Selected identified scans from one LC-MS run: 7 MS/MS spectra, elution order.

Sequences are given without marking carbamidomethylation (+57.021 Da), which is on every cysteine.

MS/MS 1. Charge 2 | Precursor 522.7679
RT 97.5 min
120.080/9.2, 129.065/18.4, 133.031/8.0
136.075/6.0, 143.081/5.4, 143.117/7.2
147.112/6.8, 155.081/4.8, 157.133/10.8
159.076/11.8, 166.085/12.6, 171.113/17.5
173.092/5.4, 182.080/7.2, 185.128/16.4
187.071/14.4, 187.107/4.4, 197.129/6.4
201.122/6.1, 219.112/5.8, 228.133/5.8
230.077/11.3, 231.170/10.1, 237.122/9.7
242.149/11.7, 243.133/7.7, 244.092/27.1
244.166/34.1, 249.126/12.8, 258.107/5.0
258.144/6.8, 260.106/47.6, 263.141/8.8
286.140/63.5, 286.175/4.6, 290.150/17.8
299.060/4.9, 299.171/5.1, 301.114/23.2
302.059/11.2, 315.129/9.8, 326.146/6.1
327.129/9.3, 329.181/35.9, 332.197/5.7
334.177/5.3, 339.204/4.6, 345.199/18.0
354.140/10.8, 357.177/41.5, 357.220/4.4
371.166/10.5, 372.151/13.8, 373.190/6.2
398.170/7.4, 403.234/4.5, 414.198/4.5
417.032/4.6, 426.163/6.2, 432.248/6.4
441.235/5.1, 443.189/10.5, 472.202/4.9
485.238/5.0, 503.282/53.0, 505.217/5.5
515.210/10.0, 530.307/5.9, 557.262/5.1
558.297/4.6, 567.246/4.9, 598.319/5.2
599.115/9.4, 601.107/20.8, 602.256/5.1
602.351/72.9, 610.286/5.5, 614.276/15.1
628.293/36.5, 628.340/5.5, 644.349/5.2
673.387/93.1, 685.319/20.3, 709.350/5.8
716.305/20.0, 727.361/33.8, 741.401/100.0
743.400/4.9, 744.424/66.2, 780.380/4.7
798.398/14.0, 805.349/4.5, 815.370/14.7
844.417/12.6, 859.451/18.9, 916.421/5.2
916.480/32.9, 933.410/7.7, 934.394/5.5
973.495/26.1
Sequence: AGGDAAVASTPK (99%)
Labelled peaks:
| m/z | ion |
|---|---|
| 129.065 | b2 |
| 147.112 | y1 |
| 230.077 | int. GGD |
| 242.149 | int. AAV |
| 244.092 | int. GDA |
| 244.166 | y2 |
| 258.107 | int. DAA |
| 258.144 | int. VAS |
| 286.140 | int. STP |
| 301.114 | b4 |
| 315.129 | int. GDAA |
| 329.181 | int. AVAS |
| 354.140 | b5-H2O |
| 357.177 | int. DAAV |
| 372.151 | b5 |
| 432.248 | y4 |
| 443.189 | b6 |
| 503.282 | y5 |
| 602.351 | y6 |
| 673.387 | y7 |
| 744.424 | y8 |
| 859.451 | y9 |
| 916.480 | y10 |
| 973.495 | y11 |

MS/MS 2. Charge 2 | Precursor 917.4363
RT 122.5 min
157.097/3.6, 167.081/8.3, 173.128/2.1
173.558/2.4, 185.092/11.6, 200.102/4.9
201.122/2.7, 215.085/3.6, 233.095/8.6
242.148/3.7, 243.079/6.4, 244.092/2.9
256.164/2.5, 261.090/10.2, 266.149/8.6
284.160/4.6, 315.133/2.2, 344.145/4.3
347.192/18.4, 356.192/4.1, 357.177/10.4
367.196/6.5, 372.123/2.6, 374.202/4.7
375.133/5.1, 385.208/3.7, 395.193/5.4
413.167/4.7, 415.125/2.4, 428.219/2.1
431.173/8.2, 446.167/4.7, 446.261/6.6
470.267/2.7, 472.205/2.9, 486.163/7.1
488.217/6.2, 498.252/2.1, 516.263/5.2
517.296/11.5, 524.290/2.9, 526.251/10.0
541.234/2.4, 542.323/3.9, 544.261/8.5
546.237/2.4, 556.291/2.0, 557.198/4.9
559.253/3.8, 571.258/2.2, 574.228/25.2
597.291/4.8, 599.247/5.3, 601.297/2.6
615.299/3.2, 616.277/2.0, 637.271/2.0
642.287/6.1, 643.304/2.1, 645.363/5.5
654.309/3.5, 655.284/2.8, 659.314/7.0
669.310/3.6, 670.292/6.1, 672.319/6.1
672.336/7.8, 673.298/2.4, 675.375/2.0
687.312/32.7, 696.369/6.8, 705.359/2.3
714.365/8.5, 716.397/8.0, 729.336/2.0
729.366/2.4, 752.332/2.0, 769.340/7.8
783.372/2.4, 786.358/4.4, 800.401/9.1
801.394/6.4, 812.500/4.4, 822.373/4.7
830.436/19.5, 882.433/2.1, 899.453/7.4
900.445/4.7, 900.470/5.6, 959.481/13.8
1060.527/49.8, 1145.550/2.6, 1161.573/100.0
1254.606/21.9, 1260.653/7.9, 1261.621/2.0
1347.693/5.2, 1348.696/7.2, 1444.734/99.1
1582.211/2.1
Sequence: EMEPSVTTENAQAVAEK (90%)
Labelled peaks:
| m/z | ion |
|---|---|
| 157.097 | int. PS-CO |
| 167.081 | int. PS-H2O |
| 173.128 | int. VT-CO |
| 185.092 | int. PS |
| 200.102 | int. AQ |
| 201.122 | int. VT |
| 233.095 | a2 |
| 242.148 | int. AVA |
| 243.079 | b2-H2O |
| 244.092 | int. EN |
| 261.090 | b2 |
| 266.149 | int. PSV-H2O |
| 284.160 | int. PSV |
| 315.133 | int. ENA |
| 347.192 | y3 |
| 372.123 | b3-H2O |
| 385.208 | int. PSVT |
| 446.261 | y4 |
| 517.296 | y5 |
| 574.228 | b5 |
| 615.299 | int. PSVTTE |
| 645.363 | y6 |
| 655.284 | b6-H2O |
| 673.298 | b6 |
| 714.365 | y14-NH3 2+ |
| 716.397 | y7 |
| 830.436 | y8 |
| 959.481 | y9 |
| 1060.527 | y10 |
| 1161.573 | y11 |
| 1260.653 | y12 |
| 1347.693 | y13 |
| 1348.696 | y13 13C |
| 1444.734 | y14 |

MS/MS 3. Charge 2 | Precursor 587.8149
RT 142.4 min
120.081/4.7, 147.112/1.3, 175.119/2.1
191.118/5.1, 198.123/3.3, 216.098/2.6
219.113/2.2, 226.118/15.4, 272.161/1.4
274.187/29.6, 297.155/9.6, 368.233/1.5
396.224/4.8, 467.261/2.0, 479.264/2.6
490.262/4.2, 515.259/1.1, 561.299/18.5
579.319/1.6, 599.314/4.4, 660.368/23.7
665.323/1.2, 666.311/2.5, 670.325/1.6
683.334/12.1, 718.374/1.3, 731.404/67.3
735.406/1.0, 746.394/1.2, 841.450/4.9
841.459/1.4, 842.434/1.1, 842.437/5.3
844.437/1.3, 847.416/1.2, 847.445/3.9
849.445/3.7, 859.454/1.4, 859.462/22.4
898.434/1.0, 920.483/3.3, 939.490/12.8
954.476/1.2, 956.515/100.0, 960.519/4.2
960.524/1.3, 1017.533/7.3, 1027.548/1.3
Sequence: FAPQAVATDVR (99%)
Labelled peaks:
| m/z | ion |
|---|---|
| 120.081 | imm. F |
| 175.119 | y1 |
| 191.118 | a2 |
| 198.123 | int. PQ-CO |
| 219.113 | b2 |
| 226.118 | int. PQ |
| 272.161 | int. VAT |
| 274.187 | y2 |
| 297.155 | int. APQ |
| 396.224 | int. PQAV |
| 467.261 | int. PQAVA |
| 490.262 | y4 |
| 515.259 | b5 |
| 561.299 | y5 |
| 660.368 | y6 |
| 731.404 | y7 |
| 841.450 | y8-H2O |
| 842.437 | y8-NH3 |
| 859.462 | y8 |
| 939.490 | y9-NH3 |
| 956.515 | y9 |
| 1027.548 | y10 |

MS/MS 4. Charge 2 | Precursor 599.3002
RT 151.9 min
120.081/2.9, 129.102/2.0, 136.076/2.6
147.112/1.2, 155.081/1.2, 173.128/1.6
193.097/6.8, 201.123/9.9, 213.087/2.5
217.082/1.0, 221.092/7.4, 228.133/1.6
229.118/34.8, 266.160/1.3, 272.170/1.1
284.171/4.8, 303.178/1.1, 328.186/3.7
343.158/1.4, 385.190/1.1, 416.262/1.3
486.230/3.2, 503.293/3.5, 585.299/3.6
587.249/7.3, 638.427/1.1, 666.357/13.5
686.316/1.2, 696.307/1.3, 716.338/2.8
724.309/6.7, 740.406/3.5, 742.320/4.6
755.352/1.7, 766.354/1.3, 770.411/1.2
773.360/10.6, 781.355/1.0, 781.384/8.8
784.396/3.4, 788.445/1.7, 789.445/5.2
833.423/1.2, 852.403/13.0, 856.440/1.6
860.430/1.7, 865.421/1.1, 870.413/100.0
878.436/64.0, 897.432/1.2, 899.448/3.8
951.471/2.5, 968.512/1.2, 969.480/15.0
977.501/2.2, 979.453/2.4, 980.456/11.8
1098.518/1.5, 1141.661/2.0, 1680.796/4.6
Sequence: VEVPGMVSDHK (99%)
Labelled peaks:
| m/z | ion |
|---|---|
| 129.102 | y1-H2O |
| 147.112 | y1 |
| 155.081 | int. PG |
| 201.123 | a2 |
| 229.118 | b2 |
| 266.160 | y2-H2O |
| 284.171 | y2 |
| 328.186 | b3 |
| 385.190 | int. VPGM |
| 486.230 | y4 |
| 585.299 | y5 |
| 587.249 | int. PGMVSD |
| 716.338 | y6 |
| 755.352 | y7-H2O |
| 773.360 | y7 |
| 781.384 | b8-H2O |
| 852.403 | y8-H2O |
| 870.413 | y8 |
| 951.471 | y9-H2O |
| 969.480 | y9 |
| 1098.518 | y10 |

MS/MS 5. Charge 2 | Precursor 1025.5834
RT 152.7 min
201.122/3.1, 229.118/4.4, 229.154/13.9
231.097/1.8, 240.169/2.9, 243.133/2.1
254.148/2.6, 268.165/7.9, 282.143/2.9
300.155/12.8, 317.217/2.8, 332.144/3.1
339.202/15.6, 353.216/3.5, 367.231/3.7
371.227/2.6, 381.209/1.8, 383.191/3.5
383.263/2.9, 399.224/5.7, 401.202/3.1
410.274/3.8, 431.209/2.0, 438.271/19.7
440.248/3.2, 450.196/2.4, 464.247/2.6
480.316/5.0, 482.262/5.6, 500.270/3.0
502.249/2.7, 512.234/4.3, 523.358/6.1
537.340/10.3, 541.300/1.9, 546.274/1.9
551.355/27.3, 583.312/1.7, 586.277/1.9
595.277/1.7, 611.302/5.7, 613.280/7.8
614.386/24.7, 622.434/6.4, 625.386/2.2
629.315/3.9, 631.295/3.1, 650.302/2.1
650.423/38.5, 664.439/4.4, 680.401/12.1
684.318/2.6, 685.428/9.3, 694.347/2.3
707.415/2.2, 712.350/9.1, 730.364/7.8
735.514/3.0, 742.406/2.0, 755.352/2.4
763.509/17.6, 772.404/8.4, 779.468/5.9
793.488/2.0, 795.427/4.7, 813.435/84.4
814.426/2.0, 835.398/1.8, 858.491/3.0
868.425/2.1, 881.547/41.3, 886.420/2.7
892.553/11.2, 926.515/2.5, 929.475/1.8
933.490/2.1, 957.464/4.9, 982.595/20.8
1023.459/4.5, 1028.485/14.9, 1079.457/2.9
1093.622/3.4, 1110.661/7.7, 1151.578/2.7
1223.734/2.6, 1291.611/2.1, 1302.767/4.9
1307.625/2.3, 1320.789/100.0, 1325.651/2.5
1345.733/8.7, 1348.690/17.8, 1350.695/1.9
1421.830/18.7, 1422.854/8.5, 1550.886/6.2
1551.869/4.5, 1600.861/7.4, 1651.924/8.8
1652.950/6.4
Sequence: EVAVTETPIQTPVAPTVGLK (90%)
Labelled peaks:
| m/z | ion |
|---|---|
| 201.122 | a2 |
| 229.118 | b2 |
| 231.097 | int. TE |
| 268.165 | int. PVA |
| 282.143 | b3-H2O |
| 300.155 | b3 |
| 317.217 | y3 |
| 332.144 | int. TET |
| 339.202 | int. PIQ |
| 371.227 | a4 |
| 381.209 | b4-H2O |
| 399.224 | b4 |
| 401.202 | int. AVTE |
| 440.248 | int. TPIQ |
| 482.262 | b5-H2O |
| 500.270 | b5 |
| 611.302 | b6-H2O |
| 614.386 | y6 |
| 629.315 | b6 |
| 685.428 | y7 |
| 712.350 | b7-H2O |
| 730.364 | b7 |
| 881.547 | y9 |
| 982.595 | y10 |
| 1093.622 | y11-NH3 |
| 1110.661 | y11 |
| 1151.578 | b11-H2O |
| 1223.734 | y12 |
| 1302.767 | y13-H2O |
| 1320.789 | y13 |
| 1348.690 | b13-NH3 |
| 1421.830 | y14 |
| 1550.886 | y15 |
| 1651.924 | y16 |

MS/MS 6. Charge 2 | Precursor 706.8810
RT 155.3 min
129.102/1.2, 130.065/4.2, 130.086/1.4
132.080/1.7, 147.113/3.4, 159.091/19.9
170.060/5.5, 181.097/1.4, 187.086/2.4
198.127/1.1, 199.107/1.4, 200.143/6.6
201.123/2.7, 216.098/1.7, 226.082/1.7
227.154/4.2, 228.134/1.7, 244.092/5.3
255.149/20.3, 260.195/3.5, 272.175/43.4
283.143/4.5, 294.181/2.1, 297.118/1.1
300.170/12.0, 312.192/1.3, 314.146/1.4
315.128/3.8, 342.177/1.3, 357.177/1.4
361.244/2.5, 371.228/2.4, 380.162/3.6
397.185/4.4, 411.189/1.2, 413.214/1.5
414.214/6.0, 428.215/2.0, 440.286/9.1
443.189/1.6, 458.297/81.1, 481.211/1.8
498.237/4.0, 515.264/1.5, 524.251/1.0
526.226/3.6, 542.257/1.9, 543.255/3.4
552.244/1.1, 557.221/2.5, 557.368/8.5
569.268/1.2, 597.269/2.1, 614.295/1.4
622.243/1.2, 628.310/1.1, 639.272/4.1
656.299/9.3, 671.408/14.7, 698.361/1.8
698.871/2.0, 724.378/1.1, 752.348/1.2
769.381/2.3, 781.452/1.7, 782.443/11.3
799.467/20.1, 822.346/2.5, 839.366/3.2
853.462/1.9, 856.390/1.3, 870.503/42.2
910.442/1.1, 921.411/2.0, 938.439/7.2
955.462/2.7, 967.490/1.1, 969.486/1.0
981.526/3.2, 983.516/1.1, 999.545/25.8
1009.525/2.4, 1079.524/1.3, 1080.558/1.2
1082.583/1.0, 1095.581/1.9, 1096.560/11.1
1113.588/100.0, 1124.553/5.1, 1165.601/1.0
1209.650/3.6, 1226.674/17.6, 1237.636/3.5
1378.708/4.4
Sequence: WLNEAQNVPTLK (99%)
Labelled peaks:
| m/z | ion |
|---|---|
| 129.102 | y1-H2O |
| 130.086 | y1-NH3 |
| 147.113 | y1 |
| 159.091 | imm. W |
| 181.097 | int. PT-H2O |
| 199.107 | int. PT |
| 216.098 | int. NE-CO |
| 226.082 | int. NE-H2O |
| 228.134 | int. LN |
| 244.092 | int. NE |
| 260.195 | y2 |
| 272.175 | a2 |
| 294.181 | int. PTL-H2O |
| 297.118 | int. NEA-H2O |
| 300.170 | b2 |
| 312.192 | int. PTL |
| 314.146 | int. AQN |
| 315.128 | int. NEA |
| 342.177 | int. QNV |
| 357.177 | int. LNE |
| 361.244 | y3 |
| 397.185 | b3-NH3 |
| 413.214 | int. AQNV |
| 414.214 | b3 |
| 428.215 | int. LNEA |
| 440.286 | y4-H2O |
| 443.189 | int. NEAQ |
| 458.297 | y4 |
| 515.264 | a4 |
| 526.226 | b4-NH3 |
| 543.255 | b4 |
| 557.368 | y5 |
| 597.269 | b5-NH3 |
| 614.295 | b5 |
| 671.408 | y6 |
| 698.361 | parent-NH3 2+ |
| 781.452 | y7-H2O |
| 782.443 | y7-NH3 |
| 799.467 | y7 |
| 839.366 | b7-NH3 |
| 856.390 | b7 |
| 870.503 | y8 |
| 938.439 | b8-NH3 |
| 955.462 | b8 |
| 981.526 | y9-H2O |
| 999.545 | y9 |
| 1095.581 | y10-H2O |
| 1096.560 | y10-NH3 |
| 1113.588 | y10 |
| 1209.650 | y11-NH3 |
| 1226.674 | y11 |

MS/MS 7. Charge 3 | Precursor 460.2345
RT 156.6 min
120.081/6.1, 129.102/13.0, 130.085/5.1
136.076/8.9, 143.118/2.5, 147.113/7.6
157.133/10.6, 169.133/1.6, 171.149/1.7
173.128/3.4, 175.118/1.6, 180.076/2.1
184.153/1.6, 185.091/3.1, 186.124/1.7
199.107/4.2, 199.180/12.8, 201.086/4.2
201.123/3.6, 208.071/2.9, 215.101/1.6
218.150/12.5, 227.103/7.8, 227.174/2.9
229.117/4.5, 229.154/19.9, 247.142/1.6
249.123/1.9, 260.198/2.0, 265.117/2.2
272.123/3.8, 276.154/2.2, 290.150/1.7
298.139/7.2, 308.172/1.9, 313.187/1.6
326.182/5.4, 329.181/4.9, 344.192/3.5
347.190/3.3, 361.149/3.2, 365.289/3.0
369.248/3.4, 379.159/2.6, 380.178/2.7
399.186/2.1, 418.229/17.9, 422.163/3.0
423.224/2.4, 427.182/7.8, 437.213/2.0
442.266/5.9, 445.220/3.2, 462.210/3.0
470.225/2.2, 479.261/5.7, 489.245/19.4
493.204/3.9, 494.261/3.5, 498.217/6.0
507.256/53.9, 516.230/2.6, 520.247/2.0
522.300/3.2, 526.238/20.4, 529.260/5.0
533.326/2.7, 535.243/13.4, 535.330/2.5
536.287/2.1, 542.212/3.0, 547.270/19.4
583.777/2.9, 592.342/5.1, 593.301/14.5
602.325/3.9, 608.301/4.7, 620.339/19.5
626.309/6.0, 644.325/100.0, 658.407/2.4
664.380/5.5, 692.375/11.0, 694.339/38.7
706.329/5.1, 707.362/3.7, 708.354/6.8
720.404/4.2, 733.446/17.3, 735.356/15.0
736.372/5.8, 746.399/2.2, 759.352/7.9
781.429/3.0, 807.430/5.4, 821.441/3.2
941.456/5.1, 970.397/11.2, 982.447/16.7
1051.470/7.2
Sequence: KGGTYLDPEAEAK (99%)
Labelled peaks:
| m/z | ion |
|---|---|
| 129.102 | y1-H2O |
| 130.085 | y1-NH3 |
| 136.076 | imm. Y |
| 147.113 | y1 |
| 186.124 | b2 |
| 199.107 | int. PE-CO |
| 201.086 | int. EA |
| 201.123 | y2-NH3 |
| 218.150 | y2 |
| 227.103 | int. PE |
| 229.117 | int. LD |
| 265.117 | int. TY |
| 272.123 | int. AEA |
| 298.139 | int. PEA |
| 326.182 | b4-H2O |
| 329.181 | y3-H2O |
| 344.192 | b4 |
| 347.190 | y3 |
| 379.159 | int. GGTY |
| 380.178 | y7 2+ |
| 418.229 | y4 |
| 427.182 | int. PEAE |
| 479.261 | a5 |
| 489.245 | b5-H2O |
| 498.217 | int. PEAEA |
| 507.256 | b5 |
| 529.260 | y5-H2O |
| 547.270 | y5 |
| 592.342 | a6 |
| 602.325 | b6-H2O |
| 620.339 | b6 |
| 626.309 | y6-H2O |
| 644.325 | y6 |
| 759.352 | y7 |

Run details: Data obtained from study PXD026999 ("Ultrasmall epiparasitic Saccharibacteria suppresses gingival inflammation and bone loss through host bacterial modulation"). Species sampled: Schaalia odontolytica. Sample conditions: material: cell wall; medium: brain heart infusion (BHI) broth; time: 24 h growth; extract: mutanolysin-released cell wall proteins. Digestion: trypsin. What were the spectra measured on? Orbitrap Fusion.